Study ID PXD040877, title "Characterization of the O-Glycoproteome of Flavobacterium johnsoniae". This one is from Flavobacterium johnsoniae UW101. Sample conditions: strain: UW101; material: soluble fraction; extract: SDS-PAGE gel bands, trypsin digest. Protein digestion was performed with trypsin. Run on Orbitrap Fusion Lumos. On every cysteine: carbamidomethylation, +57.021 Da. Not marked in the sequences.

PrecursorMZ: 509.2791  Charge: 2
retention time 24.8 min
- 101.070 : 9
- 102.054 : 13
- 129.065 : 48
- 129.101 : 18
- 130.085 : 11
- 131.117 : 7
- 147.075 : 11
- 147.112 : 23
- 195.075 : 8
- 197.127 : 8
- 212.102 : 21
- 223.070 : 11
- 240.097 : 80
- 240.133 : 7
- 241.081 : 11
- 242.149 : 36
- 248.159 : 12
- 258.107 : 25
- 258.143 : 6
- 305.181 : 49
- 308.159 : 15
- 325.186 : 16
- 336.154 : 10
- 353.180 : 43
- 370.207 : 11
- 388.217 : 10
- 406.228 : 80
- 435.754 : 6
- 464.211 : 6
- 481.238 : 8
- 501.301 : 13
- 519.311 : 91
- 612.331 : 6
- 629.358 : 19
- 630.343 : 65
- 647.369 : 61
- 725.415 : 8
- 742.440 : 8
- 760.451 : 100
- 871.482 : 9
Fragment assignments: 101.070 -> imm. Q; 102.054 -> a(1); 129.101 -> y(1)-H2O; 130.085 -> y(1)-NH3; 147.112 -> y(1); 240.097 -> b(2)-H2O; 241.081 -> b(2)-NH3; 242.149 -> internal QL; 248.159 -> y(2); 258.107 -> b(2); 305.181 -> y(3); 353.180 -> b(3)-H2O; 370.207 -> internal QLQ; 388.217 -> y(4)-H2O; 406.228 -> y(4); 435.754 -> y(8)-H2O(2+); 481.238 -> b(4)-H2O; 501.301 -> y(5)-H2O; 519.311 -> y(5); 612.331 -> b(5); 629.358 -> y(6)-H2O; 630.343 -> y(6)-NH3; 647.369 -> y(6); 742.440 -> y(7)-H2O; 760.451 -> y(7); 871.482 -> y(8)-NH3
Assignment: EQLQLTGTK (prob. 0.99)
Modified residues: none
Chemical formula: C43H76N12O16
Monoisotopic mass: 1016.5502 Da
Intensity explained: 82%
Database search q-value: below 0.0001
Precursor neutral mass: 1016.544 Da
Stretches of unproven order: E1-Q2